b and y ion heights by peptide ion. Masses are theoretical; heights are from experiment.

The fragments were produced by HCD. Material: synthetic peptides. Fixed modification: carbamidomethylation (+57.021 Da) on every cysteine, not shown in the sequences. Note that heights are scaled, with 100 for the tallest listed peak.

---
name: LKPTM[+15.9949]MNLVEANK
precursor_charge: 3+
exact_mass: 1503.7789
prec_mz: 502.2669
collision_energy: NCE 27
MZ: [147.113, 242.186, 261.156, 280.656, 294.165, 332.193, 337.198, 416.706, 459.739, 461.235, 473.248, 533.257, 560.304, 583.781, 587.322, 632.307, 673.388, 696.355, 718.363, 787.431, 832.406, 918.471, 945.490, 1044.558, 1065.507, 1166.554]
ab: [16, 41, 18, 9, 5, 22, 3, 11, 8, 100, 11, 3, 89, 4, 9, 82, 32, 13, 6, 18, 20, 8, 14, 2, 5, 2]
label: ["y1+", "b2+", "y2+", "y5++", "b5++", "y3+", "y6++", "b7++", "y8++", "y4+", "b8++", "y9++", "y5+", "y10++", "b5+", "y11++", "y6+", "y12++", "b6+", "y7+", "b7+", "y8+", "b8+", "b9+", "y9+", "y10+"]

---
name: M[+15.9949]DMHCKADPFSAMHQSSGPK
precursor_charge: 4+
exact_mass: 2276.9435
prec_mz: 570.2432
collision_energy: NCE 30
MZ: [147.113, 263.070, 301.187, 370.688, 388.219, 425.205, 436.208, 445.669, 475.251, 503.183, 515.243, 583.268, 588.777, 603.310, 628.954, 637.303, 672.634, 694.817, 704.278, 710.977, 730.335, 740.369, 871.409, 874.398, 1005.359, 1029.478]
ab: [13, 7, 10, 11, 4, 28, 6, 8, 11, 55, 17, 9, 17, 22, 10, 100, 7, 9, 4, 6, 9, 18, 5, 5, 5, 6]
label: ["y1+", "b2+", "y3+", "y7++", "y4+", "y12+++", "y8++", "b7++", "y5+", "b8++", "y10++", "y16+++", "y11++", "y6+", "y17+++", "y12++", "y18+++", "y13++", "b12++", "y19+++", "y14++", "y7+", "y8+", "y16++", "b8+", "y10+"]

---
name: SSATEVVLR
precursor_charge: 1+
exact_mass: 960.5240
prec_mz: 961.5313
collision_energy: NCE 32
MZ: [175.119, 246.108, 288.203, 347.156, 387.271, 476.199, 486.340, 575.267, 615.382, 674.336, 716.430, 874.499]
ab: [100, 5, 17, 18, 15, 55, 82, 71, 8, 28, 4, 2]
label: ["y1+", "b3+", "y2+", "b4+", "y3+", "b5+", "y4+", "b6+", "y5+", "b7+", "y6+", "y8+"]

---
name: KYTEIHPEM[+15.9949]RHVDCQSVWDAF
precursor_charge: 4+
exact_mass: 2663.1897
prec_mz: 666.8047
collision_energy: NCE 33
MZ: [166.086, 237.123, 292.166, 386.703, 499.751, 522.256, 604.943, 635.340, 647.630, 676.640, 709.663, 769.383, 772.399, 810.032, 826.896, 906.911, 970.941, 1014.457, 1063.991]
ab: [100, 21, 4, 2, 1, 3, 3, 5, 9, 14, 2, 3, 11, 2, 4, 2, 2, 5, 4]
label: ["y1+", "y2+", "b2+", "b6++", "b8++", "b4+", "b14+++", "b5+", "b15+++", "b16+++", "b17+++", "b12++", "b6+", "b19+++", "b13++", "b14++", "b15++", "b16++", "b17++"]